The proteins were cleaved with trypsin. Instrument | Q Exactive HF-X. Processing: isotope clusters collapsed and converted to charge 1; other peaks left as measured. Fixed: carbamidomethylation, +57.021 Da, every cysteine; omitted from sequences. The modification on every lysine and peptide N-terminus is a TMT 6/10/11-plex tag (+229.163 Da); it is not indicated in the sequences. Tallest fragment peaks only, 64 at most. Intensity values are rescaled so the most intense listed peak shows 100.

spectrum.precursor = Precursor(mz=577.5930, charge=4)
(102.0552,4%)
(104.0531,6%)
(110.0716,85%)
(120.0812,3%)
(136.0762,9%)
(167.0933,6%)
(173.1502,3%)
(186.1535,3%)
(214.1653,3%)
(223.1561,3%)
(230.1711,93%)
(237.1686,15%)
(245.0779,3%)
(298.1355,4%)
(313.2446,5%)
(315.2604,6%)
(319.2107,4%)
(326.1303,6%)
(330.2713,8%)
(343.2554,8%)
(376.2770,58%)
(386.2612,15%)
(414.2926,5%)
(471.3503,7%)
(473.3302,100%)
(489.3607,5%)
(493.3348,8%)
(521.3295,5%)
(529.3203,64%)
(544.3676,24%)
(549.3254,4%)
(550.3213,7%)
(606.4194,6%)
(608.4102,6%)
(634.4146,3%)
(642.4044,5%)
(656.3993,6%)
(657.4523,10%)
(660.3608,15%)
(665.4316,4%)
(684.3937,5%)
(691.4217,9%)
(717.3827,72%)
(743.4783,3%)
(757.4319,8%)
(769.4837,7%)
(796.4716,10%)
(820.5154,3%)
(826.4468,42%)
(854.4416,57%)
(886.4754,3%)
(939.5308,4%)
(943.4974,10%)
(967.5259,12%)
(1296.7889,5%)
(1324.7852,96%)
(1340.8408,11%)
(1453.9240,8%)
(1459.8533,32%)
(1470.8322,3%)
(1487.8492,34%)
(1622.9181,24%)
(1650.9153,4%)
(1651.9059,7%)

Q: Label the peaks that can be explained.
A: {"376.2770": "y1", "473.3302": "y2", "237.1686": "y2^2", "544.3676": "y3", "657.4523": "y4", "820.5154": "y5", "1340.8408": "y7", "1453.9240": "y8", "343.2554": "b1", "414.2926": "b2", "529.3203": "b3", "660.3608": "b4", "717.3827": "b5", "854.4416": "b6", "967.5259": "b7", "1324.7852": "b8", "1487.8492": "b9", "1650.9153": "b10", "1470.8322": "b9-NH3", "315.2604": "a1", "826.4468": "a6", "939.5308": "a7", "1296.7889": "a8", "1459.8533": "a9", "1622.9181": "a10", "326.1303": "int MGH", "471.3503": "int LK", "493.3348": "int KY-CO", "521.3295": "int KY", "608.4102": "int HLK", "634.4146": "int LKY", "665.4316": "int GHLK", "684.3937": "int KYY", "104.0531": "immonium M", "110.0716": "immonium H", "136.0762": "immonium Y", "230.1711": "whole tag", "1651.9059": "b10 M+1"}

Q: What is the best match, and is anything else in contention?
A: IADMGHLKYYLAPK, high, 99%

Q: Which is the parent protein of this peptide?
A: Proliferating cell nuclear antigen (PCNA, P12004), residues 241 to 254.

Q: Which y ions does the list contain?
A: y1, y2, y3, y4, y5, y7 and y8.

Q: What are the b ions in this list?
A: b1, b2, b3, b4, b5, b6, b7, b8, b9 and b10.

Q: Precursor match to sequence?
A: Calculated m/z 577.5930 implies an error of 0.0 ppm.